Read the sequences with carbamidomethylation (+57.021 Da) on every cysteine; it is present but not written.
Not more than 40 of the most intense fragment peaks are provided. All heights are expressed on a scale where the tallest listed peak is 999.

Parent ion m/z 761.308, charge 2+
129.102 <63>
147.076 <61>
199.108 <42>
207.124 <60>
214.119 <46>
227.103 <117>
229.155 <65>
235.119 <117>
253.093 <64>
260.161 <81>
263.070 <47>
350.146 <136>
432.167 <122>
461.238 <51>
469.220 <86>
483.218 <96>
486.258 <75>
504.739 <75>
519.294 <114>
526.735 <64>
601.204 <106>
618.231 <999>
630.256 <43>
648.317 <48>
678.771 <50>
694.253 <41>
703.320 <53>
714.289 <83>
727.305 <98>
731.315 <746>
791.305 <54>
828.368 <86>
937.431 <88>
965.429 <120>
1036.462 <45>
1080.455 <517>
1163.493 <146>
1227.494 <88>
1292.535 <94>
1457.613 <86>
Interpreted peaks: y(5) = 694.253, y(6) = 791.305, b(3) = 432.167, b(5) = 618.231, b(6) = 731.315, b(7) = 828.368, b(8) = 965.429, b(8)++ = 483.218, b(9) = 1080.455, b(10) = 1227.494, b(11)++ = 678.771, y(5)-CH4SO = 630.256, y(6)-CH4SO = 727.305, b(5)-NH3 = 601.204, b(6)-NH3 = 714.289, b(10)-CH4SO = 1163.493, b(11)-CH4SO = 1292.535, a(6) = 703.320, a(8) = 937.431, internal PH-CO = 207.124, internal PH = 235.119, internal HD = 253.093, internal DM[Oxidation] = 263.070, internal PHD = 350.146
Best hit: RCDADLPHDM[Oxidation]EF
Estimated confidence: 0.99
Other candidates: none found
Modifications: oxidation on M10
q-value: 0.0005
From protein: Store-operated calcium entry-associated regulatory factor (CELE_T06D8.9, Q22254)
Position in protein: 89-100
Order not fixed by the main ion series: R1-D3, A4-D5

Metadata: The specimen is from Caenorhabditis elegans. The sample: strain: syp-4::ha(ie29); gfp::cosa-1(meIs8); genotype: HA-tagged SYP-4, GFP-tagged COSA-1; material: meiotic nuclei from germline; time: young adult (48 hours after L1); medium: peptone-enriched nematode growth medium with E. coli OP50; treatment: bait: anti-HA antibody (SYP-4::HA); extract: anti-HA immunoprecipitation, in-gel digestion. Proteolysis was carried out with chymotrypsin.